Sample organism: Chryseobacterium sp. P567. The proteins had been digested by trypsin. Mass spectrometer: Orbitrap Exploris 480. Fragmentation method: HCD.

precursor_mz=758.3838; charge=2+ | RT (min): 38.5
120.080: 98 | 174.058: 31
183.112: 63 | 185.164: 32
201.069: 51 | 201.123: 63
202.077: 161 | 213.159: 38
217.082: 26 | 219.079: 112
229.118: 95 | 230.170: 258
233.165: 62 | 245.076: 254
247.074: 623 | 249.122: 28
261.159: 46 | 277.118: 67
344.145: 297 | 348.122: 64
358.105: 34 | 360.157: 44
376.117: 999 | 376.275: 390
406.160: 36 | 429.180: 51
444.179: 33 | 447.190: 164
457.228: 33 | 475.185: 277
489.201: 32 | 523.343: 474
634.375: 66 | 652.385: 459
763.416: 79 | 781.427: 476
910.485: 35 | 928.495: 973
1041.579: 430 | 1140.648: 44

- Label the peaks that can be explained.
  376.275 -> y1 +K[+229.1629], 523.343 -> y2 +F, 652.385 -> y3 +E, 781.427 -> y4 +E, 928.495 -> y5 +F, 1041.579 -> y6 +I, 1140.648 -> y7 +V, 247.074 -> b2 +MD, 376.117 -> b3 +E, 475.185 -> b4 +V, 634.375 -> y3-H2O, 763.416 -> y4-H2O, 910.485 -> y5-H2O, 358.105 -> b3-H2O, 219.079 -> a2, 348.122 -> a3, 447.190 -> a4, 185.164 -> int(VI-CO), 201.123 -> int(EV-CO), 213.159 -> int(VI), 217.082 -> int(DE-CO), 229.118 -> int(EV), 233.165 -> int(IF-CO), 245.076 -> int(DE), 249.122 -> int(FE-CO), 261.159 -> int(IF), 277.118 -> int(FE), 344.145 -> int(DEV), 406.160 -> int(FEE), 457.228 -> int(DEVI), 120.080 -> imm F, 230.170 -> cleaved tag

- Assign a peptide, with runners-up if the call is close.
  MDEVIFEEFK[+229.1629] [99%]

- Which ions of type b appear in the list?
  b2, b3 and b4.

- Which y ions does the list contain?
  y1, y2, y3, y4, y5, y6 and y7.

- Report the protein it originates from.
  Transcription termination factor Rho (rho, A0AAD0YY88, Chryseobacterium indologenes), residues 515 to 524; the same sequence is also encoded elsewhere (other genes: 1).